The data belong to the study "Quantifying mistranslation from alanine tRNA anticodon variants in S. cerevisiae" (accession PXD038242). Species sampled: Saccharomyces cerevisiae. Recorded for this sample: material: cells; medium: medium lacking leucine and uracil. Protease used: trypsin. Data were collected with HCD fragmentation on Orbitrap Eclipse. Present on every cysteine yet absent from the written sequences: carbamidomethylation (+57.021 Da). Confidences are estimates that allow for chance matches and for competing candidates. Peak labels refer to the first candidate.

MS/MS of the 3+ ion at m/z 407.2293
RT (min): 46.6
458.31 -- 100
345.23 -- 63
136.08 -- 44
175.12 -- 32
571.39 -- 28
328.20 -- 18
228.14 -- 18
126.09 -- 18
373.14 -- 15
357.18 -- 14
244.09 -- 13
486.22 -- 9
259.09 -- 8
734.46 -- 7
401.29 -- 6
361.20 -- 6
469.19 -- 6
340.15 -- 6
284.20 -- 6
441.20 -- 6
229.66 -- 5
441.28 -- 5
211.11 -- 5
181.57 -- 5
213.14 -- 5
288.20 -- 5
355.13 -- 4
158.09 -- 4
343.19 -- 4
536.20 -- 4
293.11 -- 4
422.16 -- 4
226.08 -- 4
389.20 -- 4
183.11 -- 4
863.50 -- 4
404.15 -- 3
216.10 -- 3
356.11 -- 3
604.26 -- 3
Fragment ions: 175.12 [y(1)], 345.23 [y(2)], 458.31 [y(3)], 229.66 [y(3)++], 571.39 [y(4)], 734.46 [y(5)], 863.50 [y(6)], 228.14 [b(2)], 357.18 [b(3)], 486.22 [b(4)], 158.09 [y(1)-NH3], 328.20 [y(2)-NH3], 441.28 [y(3)-NH3], 211.11 [b(2)-NH3], 340.15 [b(3)-NH3], 469.19 [b(4)-NH3], 216.10 [NE-CO internal], 226.08 [NE-H2O internal], 244.09 [NE internal], 259.09 [EE internal], 284.20 [IK[Acetyl] internal], 293.11 [EY internal], 355.13 [NEE-H2O internal], 373.14 [NEE internal], 404.15 [EEY-H2O internal], 422.16 [EEY internal], 536.20 [NEEY internal], 126.09 [K(ac)-NH3 immonium], 136.08 [Y immonium]
Sequences that fit: {"LNEEYLIK[Acetyl]R": "99%"}
Formula: C55H90N14O17
Calculated monoisotopic mass: 1218.6608 Da
Explained intensity: 90%
Organism: Saccharomyces cerevisiae
Observed mass: 1218.666 Da
Stretches of unproven order: L1-N2